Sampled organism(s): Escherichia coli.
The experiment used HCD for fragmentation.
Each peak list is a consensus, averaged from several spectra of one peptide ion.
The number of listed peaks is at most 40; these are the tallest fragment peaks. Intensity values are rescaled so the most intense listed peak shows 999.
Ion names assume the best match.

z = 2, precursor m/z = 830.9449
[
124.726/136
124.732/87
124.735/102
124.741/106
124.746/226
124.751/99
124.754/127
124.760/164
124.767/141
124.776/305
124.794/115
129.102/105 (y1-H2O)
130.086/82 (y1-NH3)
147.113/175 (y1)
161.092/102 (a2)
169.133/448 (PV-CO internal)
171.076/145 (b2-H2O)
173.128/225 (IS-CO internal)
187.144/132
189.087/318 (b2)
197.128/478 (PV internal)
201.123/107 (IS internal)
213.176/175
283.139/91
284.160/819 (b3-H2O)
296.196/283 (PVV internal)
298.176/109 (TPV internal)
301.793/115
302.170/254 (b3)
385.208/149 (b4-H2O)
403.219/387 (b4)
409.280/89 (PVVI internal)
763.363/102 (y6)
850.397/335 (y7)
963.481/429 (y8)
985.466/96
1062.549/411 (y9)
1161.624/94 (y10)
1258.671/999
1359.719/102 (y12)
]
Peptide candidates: {"STLTPVVISNMDEI(me)K": "very high"}
Mods: methylation on I14; Formula: C72H125N17O25S; Monoisotopic mass: 1659.8753 Da; Explained intensity: 64%; Backbone bonds with an ion: 9 of 14; Stretches of unproven order: S1-T2, N10-I14